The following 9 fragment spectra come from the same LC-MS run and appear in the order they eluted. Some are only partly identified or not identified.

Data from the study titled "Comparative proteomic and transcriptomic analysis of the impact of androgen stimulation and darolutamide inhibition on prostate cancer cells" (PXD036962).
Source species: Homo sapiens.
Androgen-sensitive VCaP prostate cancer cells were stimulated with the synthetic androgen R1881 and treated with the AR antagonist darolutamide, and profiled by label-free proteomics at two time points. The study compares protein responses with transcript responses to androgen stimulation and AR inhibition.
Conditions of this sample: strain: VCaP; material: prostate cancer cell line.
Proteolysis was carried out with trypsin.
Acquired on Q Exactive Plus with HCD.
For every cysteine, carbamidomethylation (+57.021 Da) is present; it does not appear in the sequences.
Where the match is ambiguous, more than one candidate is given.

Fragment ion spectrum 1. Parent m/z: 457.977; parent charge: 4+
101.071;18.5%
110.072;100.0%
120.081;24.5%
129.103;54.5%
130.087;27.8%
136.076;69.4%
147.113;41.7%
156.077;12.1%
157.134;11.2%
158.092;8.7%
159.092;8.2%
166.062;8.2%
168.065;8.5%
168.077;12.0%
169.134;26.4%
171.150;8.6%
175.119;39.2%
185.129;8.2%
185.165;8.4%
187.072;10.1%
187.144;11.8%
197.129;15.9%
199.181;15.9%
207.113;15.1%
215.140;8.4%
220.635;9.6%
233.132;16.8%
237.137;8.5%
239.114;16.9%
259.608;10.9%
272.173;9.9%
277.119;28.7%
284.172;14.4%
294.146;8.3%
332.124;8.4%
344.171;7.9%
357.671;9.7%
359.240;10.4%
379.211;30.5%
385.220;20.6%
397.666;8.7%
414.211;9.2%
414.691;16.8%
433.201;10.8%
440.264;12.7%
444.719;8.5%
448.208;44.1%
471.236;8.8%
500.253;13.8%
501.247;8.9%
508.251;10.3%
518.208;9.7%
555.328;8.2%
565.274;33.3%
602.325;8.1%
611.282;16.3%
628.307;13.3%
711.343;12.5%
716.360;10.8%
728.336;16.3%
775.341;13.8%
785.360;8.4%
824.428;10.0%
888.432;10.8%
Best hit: NPVHN(deam)GHALLM(ox)QDTHK
P(correct): 75%
Other possibilities: N(deam)PVHNGHALLM(ox)QDTHK, probability 15%
Too few site-determining ions to place the modification firmly.
Source protein: Bifunctional 3'-phosphoadenosine 5'-phosphosulfate synthase 1 (PAPSS1, O43252)
Fragment matches for the leading candidate:
| m/z | ion |
|---|---|
| 101.071 | immonium Q |
| 110.072 | immonium H |
| 129.103 | y1-H2O |
| 130.087 | y1-NH3 |
| 147.113 | y1 |
| 284.172 | y2 |
| 294.146 | b3-NH3 |
| 379.211 | internal-GHAL |
| 385.220 | y3 |
| 414.691 | b8++ |
| 444.719 | y7++ |
| 471.236 | b9++ |
| 500.253 | y4 |
| 611.282 | y5-NH3 |
| 628.307 | y5 |
| 711.343 | y6-CH4SO |
| 775.341 | y6 |
| 824.428 | y7-CH4SO |
| 888.432 | y7 |

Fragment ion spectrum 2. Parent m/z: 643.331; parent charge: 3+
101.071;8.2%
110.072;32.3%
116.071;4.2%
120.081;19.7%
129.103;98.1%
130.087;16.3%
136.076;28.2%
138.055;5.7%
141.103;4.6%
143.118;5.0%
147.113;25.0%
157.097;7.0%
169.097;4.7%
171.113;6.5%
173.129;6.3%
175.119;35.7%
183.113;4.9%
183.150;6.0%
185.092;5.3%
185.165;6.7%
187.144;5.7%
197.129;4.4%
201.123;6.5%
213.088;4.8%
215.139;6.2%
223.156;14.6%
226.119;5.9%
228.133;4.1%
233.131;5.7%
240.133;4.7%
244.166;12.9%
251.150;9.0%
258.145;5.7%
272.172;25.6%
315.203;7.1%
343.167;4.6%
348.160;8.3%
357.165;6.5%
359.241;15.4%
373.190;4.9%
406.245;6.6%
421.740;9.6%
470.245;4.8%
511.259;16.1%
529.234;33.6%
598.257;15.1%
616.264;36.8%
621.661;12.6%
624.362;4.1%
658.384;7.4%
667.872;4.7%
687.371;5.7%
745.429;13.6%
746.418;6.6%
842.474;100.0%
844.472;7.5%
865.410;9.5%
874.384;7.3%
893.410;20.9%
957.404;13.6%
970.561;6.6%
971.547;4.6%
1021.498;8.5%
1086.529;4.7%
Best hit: REQDSPPM(ox)KPSALDAIR isolated at M+1
P(correct): 99%
Monoisotopic mass: 1925.9629 Da | Source protein: Reticulon-1 (RTN1, Q16799)
Fragment matches:
| m/z | ion |
|---|---|
| 101.071 | immonium Q |
| 175.119 | y1 |
| 348.160 | b6-H2O++ |
| 357.165 | b6++ |
| 359.241 | y3 |
| 373.190 | internal-PM(ox)K |
| 421.740 | y8++ |
| 470.245 | internal-PPM(ox)K |
| 529.234 | b4 |
| 598.257 | b5-H2O |
| 616.264 | b5 |
| 621.661 | parent-CH4SO+++ |
| 658.384 | y6 |
| 745.429 | y7 |
| 842.474 | y8 |
| 893.410 | b8-CH4SO |
| 957.404 | b8 |
| 970.561 | y9 |
| 1021.498 | b9-CH4SO |

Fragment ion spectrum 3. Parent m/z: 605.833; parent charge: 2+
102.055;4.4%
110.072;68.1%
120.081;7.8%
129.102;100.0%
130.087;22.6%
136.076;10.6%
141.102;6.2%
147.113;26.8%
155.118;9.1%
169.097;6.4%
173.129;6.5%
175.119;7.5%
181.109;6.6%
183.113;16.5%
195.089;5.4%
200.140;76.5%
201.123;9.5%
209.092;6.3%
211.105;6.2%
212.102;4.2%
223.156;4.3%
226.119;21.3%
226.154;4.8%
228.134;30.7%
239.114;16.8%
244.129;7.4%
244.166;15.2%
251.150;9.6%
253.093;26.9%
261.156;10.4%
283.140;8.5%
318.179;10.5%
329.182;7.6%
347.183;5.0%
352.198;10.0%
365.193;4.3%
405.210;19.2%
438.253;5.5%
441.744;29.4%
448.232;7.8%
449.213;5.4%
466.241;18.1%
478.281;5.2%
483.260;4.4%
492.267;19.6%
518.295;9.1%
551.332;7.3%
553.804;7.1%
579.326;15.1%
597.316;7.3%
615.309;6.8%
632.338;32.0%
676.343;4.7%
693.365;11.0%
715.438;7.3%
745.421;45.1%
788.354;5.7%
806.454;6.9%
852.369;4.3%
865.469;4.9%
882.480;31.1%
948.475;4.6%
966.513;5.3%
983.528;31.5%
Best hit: NLTHLNLSGNK
P(correct): 99%
Monoisotopic mass: 1209.6466 Da
Fragment matches:
| m/z | ion |
|---|---|
| 110.072 | immonium H |
| 129.102 | y1-H2O |
| 130.087 | y1-NH3 |
| 147.113 | y1 |
| 173.129 | internal-LS-CO |
| 183.113 | internal-LS-H2O |
| 200.140 | a2 |
| 201.123 | internal-LS |
| 223.156 | internal-HL-CO |
| 228.134 | b2 |
| 239.114 | internal-TH |
| 244.129 | y2-NH3 |
| 251.150 | internal-HL |
| 261.156 | y2 |
| 318.179 | y3 |
| 329.182 | b3 |
| 352.198 | internal-LTH |
| 365.193 | internal-HLN |
| 405.210 | y4 |
| 441.744 | y8++ |
| 448.232 | b4-H2O |
| 449.213 | b4-NH3 |
| 466.241 | b4 |
| 478.281 | internal-HLNL |
| 483.260 | y9-H2O++ |
| 492.267 | y9++ |
| 518.295 | y5 |
| 551.332 | a5 |
| 579.326 | b5 |
| 597.316 | parent-NH3++ |
| 615.309 | y6-NH3 |
| 632.338 | y6 |
| 676.343 | b6-NH3 |
| 693.365 | b6 |
| 745.421 | y7 |
| 806.454 | b7 |
| 882.480 | y8 |
| 983.528 | y9 |

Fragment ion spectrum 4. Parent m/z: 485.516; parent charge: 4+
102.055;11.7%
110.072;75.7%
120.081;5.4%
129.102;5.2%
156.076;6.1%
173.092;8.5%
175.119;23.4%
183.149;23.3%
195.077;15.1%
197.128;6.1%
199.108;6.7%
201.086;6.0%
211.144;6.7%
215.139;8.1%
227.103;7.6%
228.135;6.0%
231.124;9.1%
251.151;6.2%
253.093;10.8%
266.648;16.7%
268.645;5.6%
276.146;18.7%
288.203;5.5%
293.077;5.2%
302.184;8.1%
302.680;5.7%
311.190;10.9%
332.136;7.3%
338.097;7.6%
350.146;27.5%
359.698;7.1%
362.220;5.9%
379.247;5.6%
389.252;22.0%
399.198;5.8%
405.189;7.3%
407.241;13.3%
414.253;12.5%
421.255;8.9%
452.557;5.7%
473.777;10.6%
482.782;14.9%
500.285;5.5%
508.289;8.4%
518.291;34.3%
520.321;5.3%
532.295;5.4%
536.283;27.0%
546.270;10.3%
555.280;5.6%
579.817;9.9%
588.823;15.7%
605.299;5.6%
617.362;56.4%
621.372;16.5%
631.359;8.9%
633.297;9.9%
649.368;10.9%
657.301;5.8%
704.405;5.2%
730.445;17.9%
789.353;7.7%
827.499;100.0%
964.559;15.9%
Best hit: (fo)-KHLEINPDHPIVETLR
P(correct): 85%
Monoisotopic mass: 1938.0323 Da | Source protein: Heat shock protein HSP 90-beta (HSP90AB1, P08238)
Fragment matches:
| m/z | ion |
|---|---|
| 102.055 | immonium E |
| 110.072 | immonium H |
| 129.102 | a1 |
| 175.119 | y1 |
| 183.149 | internal-PI-CO |
| 197.128 | internal-TL-H2O |
| 211.144 | internal-PI |
| 215.139 | internal-TL |
| 228.135 | internal-IN |
| 251.151 | internal-HL |
| 253.093 | internal-DH |
| 268.645 | b4++ |
| 276.146 | b2-H2O |
| 288.203 | y2 |
| 350.146 | internal-PDH |
| 379.247 | a3 |
| 389.252 | y3 |
| 407.241 | b3 |
| 414.253 | y7++ |
| 473.777 | y8-H2O++ |
| 482.782 | y8++ |
| 500.285 | y4-H2O |
| 508.289 | a4 |
| 518.291 | y4 |
| 536.283 | b4 |
| 579.817 | y10-H2O++ |
| 588.823 | y10++ |
| 605.299 | b10++ |
| 617.362 | y5 |
| 621.372 | a5 |
| 631.359 | b5-H2O |
| 649.368 | b5 |
| 730.445 | y6 |
| 827.499 | y7 |
| 964.559 | y8 |

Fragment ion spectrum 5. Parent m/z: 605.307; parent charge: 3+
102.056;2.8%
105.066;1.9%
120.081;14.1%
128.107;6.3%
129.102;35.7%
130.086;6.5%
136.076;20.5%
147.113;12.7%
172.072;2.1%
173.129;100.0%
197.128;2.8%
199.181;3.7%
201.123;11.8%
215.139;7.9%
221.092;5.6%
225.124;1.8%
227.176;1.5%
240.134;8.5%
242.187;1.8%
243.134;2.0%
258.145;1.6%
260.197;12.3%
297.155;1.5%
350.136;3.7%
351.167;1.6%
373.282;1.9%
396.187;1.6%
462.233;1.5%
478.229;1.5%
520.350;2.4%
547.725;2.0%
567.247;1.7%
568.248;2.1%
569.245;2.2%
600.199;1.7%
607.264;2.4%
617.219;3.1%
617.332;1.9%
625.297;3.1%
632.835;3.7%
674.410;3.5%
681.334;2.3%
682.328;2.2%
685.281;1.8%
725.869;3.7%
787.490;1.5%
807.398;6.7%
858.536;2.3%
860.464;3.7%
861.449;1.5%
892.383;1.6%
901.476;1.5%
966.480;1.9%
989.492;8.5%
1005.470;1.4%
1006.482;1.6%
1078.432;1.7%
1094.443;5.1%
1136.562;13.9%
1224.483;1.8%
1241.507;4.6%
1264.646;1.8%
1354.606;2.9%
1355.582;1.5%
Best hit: SIYGEKFED(-h2o)ENFILK
P(correct): 70%
Other possibilities: SIYGEKFEDE(-h2o)NFILK, probability 15%; SIYGEKFE(-h2o)DENFILK, probability 5%
Too few site-determining ions to place the modification firmly.
Source protein: Peptidyl-prolyl cis-trans isomerase A (PPIA, P62937)
Fragment matches for the leading candidate:
| m/z | ion |
|---|---|
| 102.056 | immonium E |
| 120.081 | immonium F |
| 129.102 | y1-H2O |
| 130.086 | y1-NH3 |
| 136.076 | immonium Y |
| 147.113 | y1 |
| 173.129 | a2 |
| 199.181 | internal-IL-CO |
| 201.123 | b2 |
| 221.092 | internal-YG |
| 227.176 | internal-IL |
| 240.134 | internal-EK-H2O |
| 242.187 | y2-H2O |
| 258.145 | internal-EK |
| 260.197 | y2 |
| 350.136 | internal-YGE |
| 373.282 | y3 |
| 462.233 | internal-GEKF |
| 478.229 | internal-YGEK |
| 520.350 | y4 |
| 632.835 | y10++ |
| 725.869 | y12++ |
| 807.398 | y13++ |
| 989.492 | y8 |
| 1136.562 | y9 |

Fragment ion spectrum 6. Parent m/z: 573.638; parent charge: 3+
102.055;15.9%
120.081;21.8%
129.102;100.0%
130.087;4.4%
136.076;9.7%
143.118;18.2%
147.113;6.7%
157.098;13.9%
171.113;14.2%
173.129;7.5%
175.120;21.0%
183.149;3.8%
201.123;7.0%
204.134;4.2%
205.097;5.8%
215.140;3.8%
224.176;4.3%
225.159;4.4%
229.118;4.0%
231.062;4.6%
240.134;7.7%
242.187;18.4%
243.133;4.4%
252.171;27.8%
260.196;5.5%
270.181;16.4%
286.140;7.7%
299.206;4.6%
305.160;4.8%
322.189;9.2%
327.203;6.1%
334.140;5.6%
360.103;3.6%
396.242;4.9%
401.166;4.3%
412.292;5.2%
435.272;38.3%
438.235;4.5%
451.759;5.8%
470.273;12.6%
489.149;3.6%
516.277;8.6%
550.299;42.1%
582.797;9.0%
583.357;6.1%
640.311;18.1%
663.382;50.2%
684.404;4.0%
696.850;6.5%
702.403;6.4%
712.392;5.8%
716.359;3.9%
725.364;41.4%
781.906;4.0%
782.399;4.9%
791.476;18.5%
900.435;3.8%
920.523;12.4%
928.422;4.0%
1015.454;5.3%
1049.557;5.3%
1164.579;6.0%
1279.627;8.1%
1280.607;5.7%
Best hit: (fo)-KIGLDDEEKLDLFR
P(correct): 90%
Monoisotopic mass: 1717.8887 Da | Source protein: Unconventional myosin-VI (MYO6, Q9UM54)
Fragment matches:
| m/z | ion |
|---|---|
| 102.055 | immonium E |
| 120.081 | immonium F |
| 129.102 | a1 |
| 143.118 | internal-IG-CO |
| 157.098 | b1 |
| 171.113 | internal-IG |
| 175.120 | y1 |
| 201.123 | internal-LD-CO |
| 229.118 | internal-LD |
| 231.062 | internal-DD |
| 242.187 | a2 |
| 252.171 | b2-H2O |
| 270.181 | b2 |
| 286.140 | internal-GLD |
| 299.206 | a3 |
| 305.160 | y2-NH3 |
| 322.189 | y2 |
| 327.203 | b3 |
| 360.103 | internal-DDE |
| 396.242 | y6++ |
| 401.166 | internal-GLDD |
| 435.272 | y3 |
| 451.759 | y7-H2O++ |
| 489.149 | internal-DDEE |
| 516.277 | y8-H2O++ |
| 550.299 | y4 |
| 582.797 | y9++ |
| 640.311 | y10++ |
| 663.382 | y5 |
| 696.850 | y11++ |
| 716.359 | y12-H2O++ |
| 725.364 | y12++ |
| 781.906 | y13++ |
| 791.476 | y6 |
| 900.435 | a8 |
| 920.523 | y7 |
| 928.422 | b8 |
| 1049.557 | y8 |
| 1164.579 | y9 |
| 1279.627 | y10 |

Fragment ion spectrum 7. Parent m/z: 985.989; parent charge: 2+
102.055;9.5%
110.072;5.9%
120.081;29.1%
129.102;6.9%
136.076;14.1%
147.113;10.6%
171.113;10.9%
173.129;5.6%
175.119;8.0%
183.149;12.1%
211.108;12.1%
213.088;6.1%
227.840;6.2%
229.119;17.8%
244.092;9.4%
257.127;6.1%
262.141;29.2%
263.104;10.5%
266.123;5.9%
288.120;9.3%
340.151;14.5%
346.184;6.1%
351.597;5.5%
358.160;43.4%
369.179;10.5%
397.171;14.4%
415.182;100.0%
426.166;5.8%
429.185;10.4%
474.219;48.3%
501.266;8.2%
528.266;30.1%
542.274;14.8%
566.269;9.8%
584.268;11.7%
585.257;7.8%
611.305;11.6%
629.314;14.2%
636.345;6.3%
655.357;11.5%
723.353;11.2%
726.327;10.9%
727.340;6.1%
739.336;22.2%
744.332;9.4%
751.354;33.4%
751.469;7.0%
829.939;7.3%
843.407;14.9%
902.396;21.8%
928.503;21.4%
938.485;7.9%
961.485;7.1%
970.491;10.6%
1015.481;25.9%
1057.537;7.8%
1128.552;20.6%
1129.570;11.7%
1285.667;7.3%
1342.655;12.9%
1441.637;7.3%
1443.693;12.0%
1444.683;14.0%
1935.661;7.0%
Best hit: (fo)-VTEGLTDVILYHQPDDK
P(correct): 85%
Monoisotopic mass: 1969.9633 Da | Source protein: Heterogeneous nuclear ribonucleoprotein Q (SYNCRIP, O60506)
Fragment matches:
| m/z | ion |
|---|---|
| 102.055 | immonium E |
| 110.072 | immonium H |
| 129.102 | y1-H2O |
| 136.076 | immonium Y |
| 147.113 | y1 |
| 171.113 | internal-GL |
| 211.108 | b2-H2O |
| 213.088 | internal-PD |
| 229.119 | b2 |
| 262.141 | y2 |
| 266.123 | internal-HQ |
| 288.120 | internal-TEG |
| 340.151 | b3-H2O |
| 358.160 | b3 |
| 397.171 | b4-H2O |
| 415.182 | b4 |
| 429.185 | internal-YHQ |
| 474.219 | y4 |
| 528.266 | b5 |
| 542.274 | internal-LYHQ |
| 584.268 | y5-H2O |
| 585.257 | y5-NH3 |
| 611.305 | b6-H2O |
| 629.314 | b6 |
| 726.327 | b7-H2O |
| 739.336 | y6 |
| 744.332 | b7 |
| 843.407 | b8 |
| 902.396 | y7 |
| 938.485 | b9-H2O |
| 1015.481 | y8 |
| 1128.552 | y9 |
| 1342.655 | y11 |
| 1443.693 | y12 |

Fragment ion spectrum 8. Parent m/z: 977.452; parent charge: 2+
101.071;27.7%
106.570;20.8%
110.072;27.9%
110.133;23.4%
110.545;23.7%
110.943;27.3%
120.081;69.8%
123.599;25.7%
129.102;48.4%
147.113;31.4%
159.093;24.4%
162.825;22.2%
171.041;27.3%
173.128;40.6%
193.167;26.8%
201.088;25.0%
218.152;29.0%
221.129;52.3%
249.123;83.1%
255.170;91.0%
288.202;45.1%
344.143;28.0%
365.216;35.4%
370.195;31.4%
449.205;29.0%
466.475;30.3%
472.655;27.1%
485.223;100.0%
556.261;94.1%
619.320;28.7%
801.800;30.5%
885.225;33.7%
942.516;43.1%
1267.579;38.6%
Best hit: (fo)-LLDDAMAADKSDEWFAK
P(correct): 85%
Monoisotopic mass: 1952.8826 Da | Source protein: Glyoxalase domain-containing protein 4 (GLOD4, Q9HC38)
Fragment matches:
| m/z | ion |
|---|---|
| 120.081 | immonium F |
| 129.102 | y1-H2O |
| 147.113 | y1 |
| 159.093 | immonium W |
| 218.152 | y2 |
| 255.170 | b2 |
| 344.143 | internal-LDD |
| 365.216 | y3 |
| 370.195 | b3 |
| 485.223 | b4 |
| 556.261 | b5 |
| 1267.579 | y11 |

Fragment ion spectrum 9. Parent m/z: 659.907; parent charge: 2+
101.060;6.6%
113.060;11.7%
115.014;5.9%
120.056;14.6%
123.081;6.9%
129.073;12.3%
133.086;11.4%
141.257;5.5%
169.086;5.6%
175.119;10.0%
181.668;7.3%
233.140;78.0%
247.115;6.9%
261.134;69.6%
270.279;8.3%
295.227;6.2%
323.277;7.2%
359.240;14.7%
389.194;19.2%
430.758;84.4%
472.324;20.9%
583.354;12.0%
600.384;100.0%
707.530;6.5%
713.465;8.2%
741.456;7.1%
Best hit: ITPRHLQLAIR isolated at M+1
P(correct): 90%
Monoisotopic mass: 1316.8041 Da
Fragment matches:
| m/z | ion |
|---|---|
| 175.119 | y1 |
| 359.240 | y3 |
| 472.324 | y4 |
| 583.354 | y5-NH3 |
| 600.384 | y5 |
| 713.465 | y6 |